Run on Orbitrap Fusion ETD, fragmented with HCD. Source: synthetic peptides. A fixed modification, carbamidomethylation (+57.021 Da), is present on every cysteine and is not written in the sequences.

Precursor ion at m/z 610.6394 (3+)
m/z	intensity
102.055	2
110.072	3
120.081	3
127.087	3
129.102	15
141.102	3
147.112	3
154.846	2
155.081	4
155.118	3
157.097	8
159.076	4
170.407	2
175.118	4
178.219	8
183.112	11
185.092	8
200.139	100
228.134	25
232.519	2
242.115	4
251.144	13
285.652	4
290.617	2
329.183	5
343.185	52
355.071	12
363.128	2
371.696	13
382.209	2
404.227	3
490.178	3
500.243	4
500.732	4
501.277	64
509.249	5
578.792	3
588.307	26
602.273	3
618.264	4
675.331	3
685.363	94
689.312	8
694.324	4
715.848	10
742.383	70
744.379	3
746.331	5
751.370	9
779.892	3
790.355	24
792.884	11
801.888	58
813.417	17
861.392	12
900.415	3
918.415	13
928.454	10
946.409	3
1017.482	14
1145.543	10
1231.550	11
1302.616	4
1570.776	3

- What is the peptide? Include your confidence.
  NITAKASSEDAGPSPQTR
Estimated probability: 99%

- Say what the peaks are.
  y1 at 175.118; y3 at 404.227; y4 at 501.277; y4^2 at 251.144; y5 at 588.307; y6 at 685.363; y6^2 at 343.185; y7 at 742.383; y7^2 at 371.696; y8 at 813.417; y9 at 928.454; y12 at 1231.550; y13 at 1302.616; y14^2 at 715.848; y15^2 at 751.370; y16^2 at 801.888; b2 at 228.134; b3 at 329.183; b10 at 1017.482; b10^2 at 509.249; b12 at 1145.543; y5-18^2 at 285.652; y16-18^2 at 792.884; b4-18 at 382.209; b10-18^2 at 500.243; b10-17^2 at 500.732; a2 at 200.139; internal GP-28 at 127.087; internal GP at 155.081; internal PS-28 at 157.097; internal AS at 159.076; internal PS at 185.092; internal GPS at 242.115; imm E at 102.055

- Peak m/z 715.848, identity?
  That peak, m/z 715.848, is y14^2: the last 14 residues (KASSEDAGPSPQTR), charge 2+.

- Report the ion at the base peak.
  The peak at m/z 200.139 belongs to a2, i.e. the first 2 residues (NI), charge 1+, minus CO.